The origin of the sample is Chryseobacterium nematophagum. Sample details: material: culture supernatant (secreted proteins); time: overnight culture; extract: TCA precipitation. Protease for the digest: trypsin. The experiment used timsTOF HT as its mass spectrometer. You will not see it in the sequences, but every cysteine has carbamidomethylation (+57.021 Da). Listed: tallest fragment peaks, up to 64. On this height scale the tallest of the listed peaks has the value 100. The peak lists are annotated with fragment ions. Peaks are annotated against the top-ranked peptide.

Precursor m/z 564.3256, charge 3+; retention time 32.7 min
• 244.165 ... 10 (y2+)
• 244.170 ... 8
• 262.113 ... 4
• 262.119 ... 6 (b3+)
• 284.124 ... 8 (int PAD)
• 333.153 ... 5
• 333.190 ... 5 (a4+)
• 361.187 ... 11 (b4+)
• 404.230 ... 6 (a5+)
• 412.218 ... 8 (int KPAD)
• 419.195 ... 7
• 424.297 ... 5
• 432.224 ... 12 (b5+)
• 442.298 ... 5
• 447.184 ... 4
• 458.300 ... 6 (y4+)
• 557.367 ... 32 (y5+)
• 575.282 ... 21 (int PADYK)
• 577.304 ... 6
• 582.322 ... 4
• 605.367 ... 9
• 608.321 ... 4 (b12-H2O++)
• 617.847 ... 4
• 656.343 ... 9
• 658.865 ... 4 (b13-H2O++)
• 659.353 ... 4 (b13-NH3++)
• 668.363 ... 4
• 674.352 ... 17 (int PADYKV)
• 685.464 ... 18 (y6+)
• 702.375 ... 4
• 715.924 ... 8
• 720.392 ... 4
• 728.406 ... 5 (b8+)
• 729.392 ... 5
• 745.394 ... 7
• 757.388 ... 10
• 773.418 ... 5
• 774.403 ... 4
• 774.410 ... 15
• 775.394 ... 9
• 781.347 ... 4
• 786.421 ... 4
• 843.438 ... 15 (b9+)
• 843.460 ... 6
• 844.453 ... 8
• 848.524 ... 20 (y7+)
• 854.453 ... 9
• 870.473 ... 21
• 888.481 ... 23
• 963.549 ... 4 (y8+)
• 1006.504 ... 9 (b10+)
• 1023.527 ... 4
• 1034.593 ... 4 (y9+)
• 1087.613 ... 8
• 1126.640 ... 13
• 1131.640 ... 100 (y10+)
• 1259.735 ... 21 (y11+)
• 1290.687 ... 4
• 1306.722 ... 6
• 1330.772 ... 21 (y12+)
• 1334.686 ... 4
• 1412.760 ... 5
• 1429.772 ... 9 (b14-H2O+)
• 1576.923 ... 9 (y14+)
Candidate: GGFVAKPADYKVTIPK
P(correct): 99%
Other candidates: none
Mass error: +5.7 ppm; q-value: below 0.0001; Protein: YceI family protein (D1632_17145, A0A3M7L994); Protein positions: 145-160; Taxon: Chryseobacterium nematophagum; Precursor neutral mass: 1689.955 Da